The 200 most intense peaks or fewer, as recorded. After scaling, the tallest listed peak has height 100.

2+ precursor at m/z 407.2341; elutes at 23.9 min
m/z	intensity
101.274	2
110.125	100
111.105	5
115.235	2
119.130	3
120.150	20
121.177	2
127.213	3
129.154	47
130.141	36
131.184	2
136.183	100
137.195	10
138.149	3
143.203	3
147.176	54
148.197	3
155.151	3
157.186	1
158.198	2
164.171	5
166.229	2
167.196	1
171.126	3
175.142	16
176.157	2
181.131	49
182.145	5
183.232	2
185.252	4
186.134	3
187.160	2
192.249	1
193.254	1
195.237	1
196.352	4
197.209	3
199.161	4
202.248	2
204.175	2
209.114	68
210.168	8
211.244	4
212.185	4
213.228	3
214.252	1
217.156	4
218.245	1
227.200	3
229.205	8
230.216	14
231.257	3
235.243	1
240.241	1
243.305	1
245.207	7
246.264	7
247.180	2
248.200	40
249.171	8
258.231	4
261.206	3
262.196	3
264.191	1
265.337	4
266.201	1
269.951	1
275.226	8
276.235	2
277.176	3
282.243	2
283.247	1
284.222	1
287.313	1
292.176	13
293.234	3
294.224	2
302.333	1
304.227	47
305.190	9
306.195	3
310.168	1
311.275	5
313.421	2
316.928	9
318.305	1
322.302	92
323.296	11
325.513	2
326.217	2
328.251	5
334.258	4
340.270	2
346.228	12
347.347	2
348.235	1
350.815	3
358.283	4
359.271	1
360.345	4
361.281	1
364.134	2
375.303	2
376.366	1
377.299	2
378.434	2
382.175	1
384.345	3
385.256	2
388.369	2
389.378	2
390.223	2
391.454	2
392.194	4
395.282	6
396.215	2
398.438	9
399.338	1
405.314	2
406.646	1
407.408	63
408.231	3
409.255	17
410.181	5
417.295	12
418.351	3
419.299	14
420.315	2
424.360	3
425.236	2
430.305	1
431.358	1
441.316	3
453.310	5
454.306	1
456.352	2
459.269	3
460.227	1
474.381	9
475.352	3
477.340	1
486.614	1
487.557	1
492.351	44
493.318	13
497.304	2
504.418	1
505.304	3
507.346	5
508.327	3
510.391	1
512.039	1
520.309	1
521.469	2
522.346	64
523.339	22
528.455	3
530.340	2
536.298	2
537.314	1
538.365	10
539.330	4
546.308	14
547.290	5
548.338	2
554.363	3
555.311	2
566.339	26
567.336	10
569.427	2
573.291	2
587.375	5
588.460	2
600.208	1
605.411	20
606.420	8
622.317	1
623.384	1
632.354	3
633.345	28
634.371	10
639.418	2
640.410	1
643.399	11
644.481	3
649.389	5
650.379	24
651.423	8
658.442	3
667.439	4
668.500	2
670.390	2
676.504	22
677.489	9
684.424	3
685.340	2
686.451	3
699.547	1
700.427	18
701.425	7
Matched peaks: no ion series assigned
Candidates, best first:
1) HALPFTK 0.60
2) other 0.40

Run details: Recorded for this sample: run type: standard. The fragments were produced by HCD. Source: synthetic peptides.